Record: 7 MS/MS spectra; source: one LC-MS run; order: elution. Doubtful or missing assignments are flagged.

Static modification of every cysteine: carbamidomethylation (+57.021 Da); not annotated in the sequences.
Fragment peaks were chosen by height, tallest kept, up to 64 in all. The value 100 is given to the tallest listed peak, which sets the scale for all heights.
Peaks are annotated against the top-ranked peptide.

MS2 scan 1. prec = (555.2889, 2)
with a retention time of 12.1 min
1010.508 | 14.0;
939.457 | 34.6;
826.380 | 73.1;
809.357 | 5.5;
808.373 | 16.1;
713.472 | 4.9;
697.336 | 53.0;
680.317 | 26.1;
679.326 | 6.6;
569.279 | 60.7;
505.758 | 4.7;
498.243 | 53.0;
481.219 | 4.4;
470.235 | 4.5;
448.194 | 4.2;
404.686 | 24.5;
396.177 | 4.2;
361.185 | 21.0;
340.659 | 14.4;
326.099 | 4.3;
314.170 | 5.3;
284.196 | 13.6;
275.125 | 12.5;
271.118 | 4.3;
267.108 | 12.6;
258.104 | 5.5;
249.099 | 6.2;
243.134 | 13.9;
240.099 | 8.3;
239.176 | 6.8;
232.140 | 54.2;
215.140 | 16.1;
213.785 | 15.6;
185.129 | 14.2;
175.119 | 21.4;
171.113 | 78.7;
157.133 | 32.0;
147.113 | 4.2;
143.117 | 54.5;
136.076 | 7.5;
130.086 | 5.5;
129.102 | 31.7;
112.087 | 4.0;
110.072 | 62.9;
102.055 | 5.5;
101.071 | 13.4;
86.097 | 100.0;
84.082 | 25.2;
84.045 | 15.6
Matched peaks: none
Interpretation: no confident match

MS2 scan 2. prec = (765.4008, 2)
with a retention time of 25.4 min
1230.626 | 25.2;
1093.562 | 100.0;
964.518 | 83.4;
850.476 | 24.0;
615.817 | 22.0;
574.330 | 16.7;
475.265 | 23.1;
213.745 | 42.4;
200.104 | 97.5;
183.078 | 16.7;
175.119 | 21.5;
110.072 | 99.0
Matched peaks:
- y1 +R, 175.119
- y4 +AQT, 475.265
- y5 +V, 574.330
- y7 +YI, 850.476
- y8 +N, 964.518
- y9 +E, 1093.562
- y10 +H, 1230.626
- y10++, 615.817
- b2 +AQ, 200.104
- b2-NH3, 183.078
- imm(H), 110.072
Interpretation: AQVHENYIVAQTR selected as M+1 - 0.99
Modified residues: none
Stretches of unproven order: A1-Q2, Y7-I8, A10-T12

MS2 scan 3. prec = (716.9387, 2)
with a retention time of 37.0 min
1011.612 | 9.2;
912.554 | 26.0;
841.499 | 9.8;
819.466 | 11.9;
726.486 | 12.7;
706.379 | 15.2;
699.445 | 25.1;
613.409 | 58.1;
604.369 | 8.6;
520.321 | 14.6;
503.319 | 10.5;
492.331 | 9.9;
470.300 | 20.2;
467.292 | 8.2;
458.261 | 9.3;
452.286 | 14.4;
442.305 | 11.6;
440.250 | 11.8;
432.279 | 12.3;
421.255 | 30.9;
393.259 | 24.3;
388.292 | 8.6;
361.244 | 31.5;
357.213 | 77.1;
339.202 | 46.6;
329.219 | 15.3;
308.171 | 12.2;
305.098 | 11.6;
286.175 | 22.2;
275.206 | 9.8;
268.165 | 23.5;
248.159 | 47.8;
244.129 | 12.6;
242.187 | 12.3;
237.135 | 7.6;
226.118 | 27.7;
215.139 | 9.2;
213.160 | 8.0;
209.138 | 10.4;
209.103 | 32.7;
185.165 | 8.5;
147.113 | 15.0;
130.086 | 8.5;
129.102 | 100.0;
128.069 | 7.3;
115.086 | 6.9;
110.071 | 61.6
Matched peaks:
- y1 +K, 147.113
- y2 +K, 275.206
- y3 +L, 388.292
- y5 +PQ, 613.409
- y6 +I, 726.486
- y7 +D, 841.499
- y8 +A, 912.554
- y9 +V, 1011.612
- b2 +VL, 213.160
- b4 +AH, 421.255
- b5 +V, 520.321
- b7 +AD, 706.379
- b8 +I, 819.466
- y1-H2O, 129.102
- y1-NH3, 130.086
- a2, 185.165
- a4, 393.259
- a5, 492.331
- internal-AHV, 308.171
- internal-IPQ, 339.202
- internal-IPQL, 452.286
- imm(H), 110.071
Interpretation: VLAHVADIPQLKK selected as M+1 - 0.99
Modified residues: none
Stretches of unproven order: V1-L2, A3-H4, P9-Q10

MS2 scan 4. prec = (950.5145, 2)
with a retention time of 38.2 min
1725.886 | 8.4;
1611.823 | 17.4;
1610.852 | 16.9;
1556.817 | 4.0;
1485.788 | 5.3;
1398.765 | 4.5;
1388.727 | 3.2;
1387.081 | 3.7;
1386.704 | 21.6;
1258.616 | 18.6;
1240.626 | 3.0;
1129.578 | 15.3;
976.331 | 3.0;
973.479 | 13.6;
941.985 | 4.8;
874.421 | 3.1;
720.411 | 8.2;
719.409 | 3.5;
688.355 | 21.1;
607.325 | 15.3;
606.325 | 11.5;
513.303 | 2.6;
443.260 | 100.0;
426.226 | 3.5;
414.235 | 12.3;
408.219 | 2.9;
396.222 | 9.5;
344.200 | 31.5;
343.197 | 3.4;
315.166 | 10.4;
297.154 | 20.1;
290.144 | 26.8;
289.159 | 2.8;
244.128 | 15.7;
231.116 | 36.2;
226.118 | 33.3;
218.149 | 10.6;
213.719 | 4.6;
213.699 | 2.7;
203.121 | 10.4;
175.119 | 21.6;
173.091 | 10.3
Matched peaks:
- y1 +R, 175.119
- y2 +N, 289.159
- y3 +H, 426.226
- y5 +YV, 688.355
- y7 +AD, 874.421
- y8 +V, 973.479
- y10 +GV, 1129.578
- y11 +E, 1258.616
- y12 +K, 1386.704
- y13 +V, 1485.788
- y14 +A, 1556.817
- b2 +TA, 173.091
- b3 +A, 244.128
- b4 +V, 343.197
- b5 +A, 414.235
- b6 +V, 513.303
- b13++, 606.325
- b16 +YVH, 1610.852
- y11-H2O, 1240.626
- b3-H2O, 226.118
- b5-H2O, 396.222
- internal-KEG-H2O, 297.154
- internal-KEG, 315.166
Interpretation: TAAVAVKEGVVADYVHNR selected as M+1 - 0.99
Modified residues: none
Stretches of unproven order: T1-A2, G9-V10, A12-D13, Y14-V15

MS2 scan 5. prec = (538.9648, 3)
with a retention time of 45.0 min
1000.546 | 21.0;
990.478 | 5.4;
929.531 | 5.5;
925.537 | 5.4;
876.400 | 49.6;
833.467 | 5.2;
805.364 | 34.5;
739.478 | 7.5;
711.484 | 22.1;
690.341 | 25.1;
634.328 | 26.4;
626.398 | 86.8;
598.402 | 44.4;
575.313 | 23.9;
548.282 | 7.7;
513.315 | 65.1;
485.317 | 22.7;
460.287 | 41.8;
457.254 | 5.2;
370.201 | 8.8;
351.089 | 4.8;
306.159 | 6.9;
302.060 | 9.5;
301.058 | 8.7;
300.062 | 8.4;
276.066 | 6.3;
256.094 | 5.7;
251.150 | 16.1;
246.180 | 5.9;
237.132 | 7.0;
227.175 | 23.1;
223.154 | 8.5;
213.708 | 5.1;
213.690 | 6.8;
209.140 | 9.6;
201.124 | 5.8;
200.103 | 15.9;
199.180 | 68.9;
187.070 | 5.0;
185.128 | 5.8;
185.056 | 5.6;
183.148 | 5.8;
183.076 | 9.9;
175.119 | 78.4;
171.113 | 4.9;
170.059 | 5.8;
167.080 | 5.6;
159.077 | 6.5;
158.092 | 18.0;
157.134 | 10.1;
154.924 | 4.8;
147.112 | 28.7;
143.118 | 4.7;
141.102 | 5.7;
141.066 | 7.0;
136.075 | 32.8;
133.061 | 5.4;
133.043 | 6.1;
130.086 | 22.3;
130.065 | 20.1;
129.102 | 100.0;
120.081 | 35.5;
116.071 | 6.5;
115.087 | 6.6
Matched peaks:
- y1 +R, 175.119
- y4 +TAI, 460.287
- y5 +D, 575.313
- y6 +D, 690.341
- y7 +D, 805.364
- y8 +A, 876.400
- b5, 513.315
- b6 +L, 626.398
- b7 +I, 739.478
- b9 +AD, 925.537
- y1-NH3, 158.092
- a5, 485.317
- a6, 598.402
- a7, 711.484
Interpretation: AR(+14.02)GTILIADDDTAIR - 0.85
Modified residues: methylation on R2
Stretches of unproven order: A1-I5, T12-I14

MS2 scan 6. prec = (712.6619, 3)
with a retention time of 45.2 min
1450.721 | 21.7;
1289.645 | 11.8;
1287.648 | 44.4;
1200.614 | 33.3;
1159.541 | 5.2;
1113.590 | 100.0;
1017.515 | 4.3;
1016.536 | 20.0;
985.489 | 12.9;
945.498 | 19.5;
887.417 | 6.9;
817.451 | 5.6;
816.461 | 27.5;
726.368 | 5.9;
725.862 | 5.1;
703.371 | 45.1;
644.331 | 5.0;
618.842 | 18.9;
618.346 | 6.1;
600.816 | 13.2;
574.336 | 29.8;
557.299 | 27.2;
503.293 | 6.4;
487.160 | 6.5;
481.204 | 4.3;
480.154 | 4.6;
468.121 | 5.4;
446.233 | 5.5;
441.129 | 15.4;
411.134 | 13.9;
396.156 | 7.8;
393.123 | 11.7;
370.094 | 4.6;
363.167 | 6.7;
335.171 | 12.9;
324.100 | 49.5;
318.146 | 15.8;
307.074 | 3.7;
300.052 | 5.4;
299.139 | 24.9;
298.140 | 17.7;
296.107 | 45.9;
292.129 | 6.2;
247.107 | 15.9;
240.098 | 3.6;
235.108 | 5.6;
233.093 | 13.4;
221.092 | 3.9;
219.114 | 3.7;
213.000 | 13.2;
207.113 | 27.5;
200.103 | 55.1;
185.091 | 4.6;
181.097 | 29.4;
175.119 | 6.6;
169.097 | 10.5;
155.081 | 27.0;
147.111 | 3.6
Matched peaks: none
Interpretation: unknown

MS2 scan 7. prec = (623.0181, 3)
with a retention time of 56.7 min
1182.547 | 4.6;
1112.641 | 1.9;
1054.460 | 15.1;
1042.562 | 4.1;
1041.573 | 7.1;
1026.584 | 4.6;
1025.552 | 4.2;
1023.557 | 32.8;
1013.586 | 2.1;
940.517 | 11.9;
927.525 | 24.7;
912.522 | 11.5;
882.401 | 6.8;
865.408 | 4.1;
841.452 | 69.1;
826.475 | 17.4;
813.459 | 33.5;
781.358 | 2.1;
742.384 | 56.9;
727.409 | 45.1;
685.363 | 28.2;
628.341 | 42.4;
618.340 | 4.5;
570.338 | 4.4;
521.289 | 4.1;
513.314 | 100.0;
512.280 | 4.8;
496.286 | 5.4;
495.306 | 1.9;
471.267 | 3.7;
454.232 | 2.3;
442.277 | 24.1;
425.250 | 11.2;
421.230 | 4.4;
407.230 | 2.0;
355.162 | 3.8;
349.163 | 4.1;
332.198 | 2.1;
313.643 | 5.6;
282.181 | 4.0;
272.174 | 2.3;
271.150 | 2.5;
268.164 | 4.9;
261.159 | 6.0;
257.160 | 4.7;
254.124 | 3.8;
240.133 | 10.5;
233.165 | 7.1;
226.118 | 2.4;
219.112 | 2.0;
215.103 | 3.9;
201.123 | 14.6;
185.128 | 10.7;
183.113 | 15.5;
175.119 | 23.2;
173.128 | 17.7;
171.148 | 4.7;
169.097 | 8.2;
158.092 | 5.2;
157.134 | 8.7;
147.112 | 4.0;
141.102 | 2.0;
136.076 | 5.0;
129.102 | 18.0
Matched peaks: none
Interpretation: none found

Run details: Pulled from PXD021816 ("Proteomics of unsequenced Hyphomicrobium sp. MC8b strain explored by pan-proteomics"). Sample source (organism): Hyphomicrobium sp. MC8b. Differential label-free shotgun proteomics of the unsequenced dichloromethane-degrading bacterium Hyphomicrobium sp. MC8b grown with dichloromethane or methanol as sole carbon source (five biological replicates each in the study), searched against a pan-proteome database of 13 Hyphomicrobium genomes. The aim was to identify proteins needed for dichloromethane degradation, notably the DcmA dehalogenase. Recorded for this sample: strain: MC8b; material: cells; medium: mineral minimal medium; time: exponential phase; genome: PRJEB40967. Protein digestion was performed with trypsin. Spectra from Q Exactive HF.